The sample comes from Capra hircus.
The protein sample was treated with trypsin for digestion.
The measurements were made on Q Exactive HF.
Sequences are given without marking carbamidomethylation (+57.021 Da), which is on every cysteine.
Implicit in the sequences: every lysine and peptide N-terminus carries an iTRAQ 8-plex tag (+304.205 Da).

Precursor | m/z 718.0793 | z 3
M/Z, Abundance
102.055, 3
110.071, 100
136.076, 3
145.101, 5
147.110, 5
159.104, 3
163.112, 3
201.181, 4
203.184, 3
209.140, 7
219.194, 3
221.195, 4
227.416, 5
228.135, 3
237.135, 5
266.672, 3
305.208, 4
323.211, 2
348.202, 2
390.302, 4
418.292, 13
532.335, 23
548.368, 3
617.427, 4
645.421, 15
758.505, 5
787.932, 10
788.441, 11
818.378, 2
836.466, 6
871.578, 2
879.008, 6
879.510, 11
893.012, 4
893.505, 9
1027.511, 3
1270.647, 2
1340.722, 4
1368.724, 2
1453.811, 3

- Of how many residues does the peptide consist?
  Peptide length = 16 residues.

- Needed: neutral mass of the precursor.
  By the relation M = (m/z − 1.00728) × 3, M is 2151.216 Da.

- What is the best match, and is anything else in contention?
  INIILSETDRDPLHVI
Conf.: 99%
Alternative assignments: none

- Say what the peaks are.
  immonium E (102.055); immonium H (110.071); int HV-CO (209.140); int NI (228.135); int HV (237.135); cleaved tag (305.208); int PLH (348.202); a1 (390.302); b1 (418.292); b2 (532.335); a3 (617.427); b3 (645.421); b4 (758.505); b11++ (787.932); b12++ (836.466); b5 (871.578); b13++ (893.012)